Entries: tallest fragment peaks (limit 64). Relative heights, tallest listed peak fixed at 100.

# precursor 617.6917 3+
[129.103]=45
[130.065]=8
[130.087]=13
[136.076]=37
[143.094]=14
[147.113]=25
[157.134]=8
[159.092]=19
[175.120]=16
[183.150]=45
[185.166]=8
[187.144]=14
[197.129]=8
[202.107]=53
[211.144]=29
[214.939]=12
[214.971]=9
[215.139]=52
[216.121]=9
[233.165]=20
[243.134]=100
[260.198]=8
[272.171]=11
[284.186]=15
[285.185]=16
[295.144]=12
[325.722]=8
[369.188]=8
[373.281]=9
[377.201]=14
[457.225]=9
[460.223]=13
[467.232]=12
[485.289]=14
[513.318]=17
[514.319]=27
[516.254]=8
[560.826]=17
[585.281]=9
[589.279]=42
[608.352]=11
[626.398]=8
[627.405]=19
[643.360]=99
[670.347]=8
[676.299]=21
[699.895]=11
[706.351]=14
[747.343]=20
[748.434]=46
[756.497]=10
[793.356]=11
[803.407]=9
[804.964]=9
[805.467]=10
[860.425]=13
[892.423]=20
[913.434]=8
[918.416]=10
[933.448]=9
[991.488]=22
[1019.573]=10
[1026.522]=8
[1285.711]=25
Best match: IEIPLPNETSRLDIIK - good, 90%
PTMs: none
Molecular formula: C83H143N21O26
Matched intensity: 37%
Bonds covered: 7 of 15
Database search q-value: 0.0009
Protein: AAA+ ATPase domain-containing protein (Esi_0098_0041, D7G9F8)
Position in protein: 304-319
Neutral mass: 1850.053 Da
Assignments: 243.134 -> b_2; 643.360 -> y_11++; 215.139 -> a_2; 748.434 -> y_13++; 129.103 -> y_1-H2O; 1285.711 -> y_11; 147.113 -> y_1; 187.144 -> y_3++; 130.087 -> y_1-NH3; 699.895 -> y_12++; 805.467 -> y_14++ M+1; 373.281 -> y_3; 804.964 -> y_14++; 260.198 -> y_2

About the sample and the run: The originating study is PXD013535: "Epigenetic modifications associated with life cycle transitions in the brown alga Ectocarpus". Sample: Ectocarpus siliculosus. Sample details: strain: Ec32; material: histones from isolated nuclei; extract: acid-extracted histones, SDS-PAGE gel band, protease digest. The peptides result from digestion with trypsin. Data were collected with HCD fragmentation on Q Exactive HF-X.